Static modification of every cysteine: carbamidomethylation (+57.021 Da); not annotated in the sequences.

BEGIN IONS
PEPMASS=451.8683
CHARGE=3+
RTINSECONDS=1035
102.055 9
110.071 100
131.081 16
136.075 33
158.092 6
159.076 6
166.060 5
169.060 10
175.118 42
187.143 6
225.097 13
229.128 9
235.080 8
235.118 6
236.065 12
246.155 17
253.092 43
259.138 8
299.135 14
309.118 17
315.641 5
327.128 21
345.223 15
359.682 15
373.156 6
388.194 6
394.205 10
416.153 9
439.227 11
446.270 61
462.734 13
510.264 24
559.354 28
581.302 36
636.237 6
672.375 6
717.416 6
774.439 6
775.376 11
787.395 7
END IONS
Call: DHYYGHAAYTR
Estimated confidence: 99%
Calculated mass: 1352.5898 Da
Bond coverage: 8 of 10
From protein: Uncharacterized protein (NITMOv2_4505, A0A0K2GJ28)
Residues: 393-403
Neutral mass: 1352.583 Da
Fragment ions: 175.118 = y1; 439.227 = y3; 510.264 = y4; 581.302 = y5; 359.682 = y6^2; 775.376 = y7; 388.194 = y7^2; 253.092 = b2; 416.153 = b3; 636.237 = b5; 158.092 = y1-NH3; 259.138 = y2-NH3; 235.080 = b2-H2O; 225.097 = a2; 110.071 = imm. H; 136.075 = imm. Y

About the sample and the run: Sample organism: Nitrospira moscoviensis. Recorded for this sample: run type: fraction series; strain: M-1; genome: NZ_CP011801.1; material: cells; medium: NOB mineral salts medium with nitrite; setting: membrane bioreactor, steady state; extract: soluble protein fraction, high pH reversed-phase fractionated; fraction: high pH fraction 8. Cleavage enzyme: trypsin. Spectra were acquired on Q Exactive.